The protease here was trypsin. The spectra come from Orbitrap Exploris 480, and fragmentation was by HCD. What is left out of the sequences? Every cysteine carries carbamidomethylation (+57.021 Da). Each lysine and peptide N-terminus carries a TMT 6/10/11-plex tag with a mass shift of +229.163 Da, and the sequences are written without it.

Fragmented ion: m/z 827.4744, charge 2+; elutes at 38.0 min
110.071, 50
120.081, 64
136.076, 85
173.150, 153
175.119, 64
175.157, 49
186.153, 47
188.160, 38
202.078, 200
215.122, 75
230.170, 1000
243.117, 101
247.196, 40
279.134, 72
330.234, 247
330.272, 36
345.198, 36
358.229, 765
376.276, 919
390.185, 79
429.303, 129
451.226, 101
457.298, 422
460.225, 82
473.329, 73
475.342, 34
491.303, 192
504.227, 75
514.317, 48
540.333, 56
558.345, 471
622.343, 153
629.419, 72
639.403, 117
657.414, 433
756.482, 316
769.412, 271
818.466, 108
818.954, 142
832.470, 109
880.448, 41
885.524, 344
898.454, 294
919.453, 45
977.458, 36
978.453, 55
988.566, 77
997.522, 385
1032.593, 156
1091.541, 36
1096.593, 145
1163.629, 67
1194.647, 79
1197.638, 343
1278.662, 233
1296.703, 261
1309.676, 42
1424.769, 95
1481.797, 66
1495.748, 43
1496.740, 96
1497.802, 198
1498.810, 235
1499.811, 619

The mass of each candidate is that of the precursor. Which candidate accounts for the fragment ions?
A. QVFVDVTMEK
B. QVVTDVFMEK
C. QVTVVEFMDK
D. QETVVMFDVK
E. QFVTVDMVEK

C
Match counts for b and y ions: 7 for A, 8 for B, 18 for C, 5 for D and 4 for E.

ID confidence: high, 90%
Explained peaks: immonium F (120.081), intact tag (230.170), a1 (330.234), b1 (358.229), y1 (376.276), a2 (429.303), b2 (457.298), y2 (491.303), b3-H2O (540.333), b3 (558.345), y3 (622.343), a4 (629.419), b4-H2O (639.403), b4 (657.414), b5 (756.482), y4 (769.412), precursor-H2O²⁺ (818.466), precursor-NH3²⁺ (818.954), y5-H2O (880.448), b6 (885.524), y5 (898.454), y6 (997.522), b7 (1032.593), y7 (1096.593), b8 (1163.629), y8 (1197.638), b9 (1278.662), y9 (1296.703)